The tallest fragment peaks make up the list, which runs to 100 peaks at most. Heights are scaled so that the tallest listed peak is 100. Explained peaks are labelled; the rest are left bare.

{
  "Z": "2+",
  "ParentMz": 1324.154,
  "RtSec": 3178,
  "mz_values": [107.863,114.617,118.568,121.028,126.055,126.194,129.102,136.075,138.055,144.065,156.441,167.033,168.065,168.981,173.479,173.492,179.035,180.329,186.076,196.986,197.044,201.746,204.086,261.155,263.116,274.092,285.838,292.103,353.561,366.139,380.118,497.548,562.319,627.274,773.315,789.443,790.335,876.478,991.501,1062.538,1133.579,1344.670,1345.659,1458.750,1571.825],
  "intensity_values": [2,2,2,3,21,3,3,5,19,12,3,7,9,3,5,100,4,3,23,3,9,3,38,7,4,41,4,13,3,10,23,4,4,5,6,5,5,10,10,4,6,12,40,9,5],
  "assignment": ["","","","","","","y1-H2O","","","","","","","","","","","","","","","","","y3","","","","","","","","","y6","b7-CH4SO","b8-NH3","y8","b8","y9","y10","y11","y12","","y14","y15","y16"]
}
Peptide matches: {"NGDSGM[+15.9949]LVNTALLPDAAN[+0.9840]SNITSIGGK": 0.90}
Mods: oxidation on M6 and deamidation on N18
Cleavages seen: 11 of 26
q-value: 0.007
Residues whose order the peaks leave open: N1-V8, N9-A11, P14-D15, N20-I21, T22-I24, G25-K27

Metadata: The peptides result from digestion with trypsin. The mass spectrometer used was Orbitrap Fusion, with HCD as the fragmentation method.